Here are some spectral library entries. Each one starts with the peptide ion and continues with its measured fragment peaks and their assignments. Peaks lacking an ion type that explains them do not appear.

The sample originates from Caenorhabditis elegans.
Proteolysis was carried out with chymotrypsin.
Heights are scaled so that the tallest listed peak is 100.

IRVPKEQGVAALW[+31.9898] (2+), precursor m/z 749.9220
228.1340	8	int(GVA)
237.0870	72	y1
253.1658	28	b2-NH3
270.1923	30	b2
285.1563	8	int(QGV)
341.2658	10	a3
350.1714	58	y2
369.2614	36	b3
421.2090	14	y3
594.4097	23	b5
639.3482	8	int(PKEQGV)
695.4565	8	a6
705.4407	7	b6-H2O
723.4525	27	b6
851.5100	20	b7
908.5324	23	b8
979.6044	100	a9
1007.6011	37	b9
1050.6407	90	a10
1060.6285	10	b10-H2O
1078.6385	57	b10
1121.6808	98	a11
1131.6666	9	b11-H2O
1149.6754	73	b11
1234.7648	43	a12
1262.7607	24	b12
Reliability: 0.90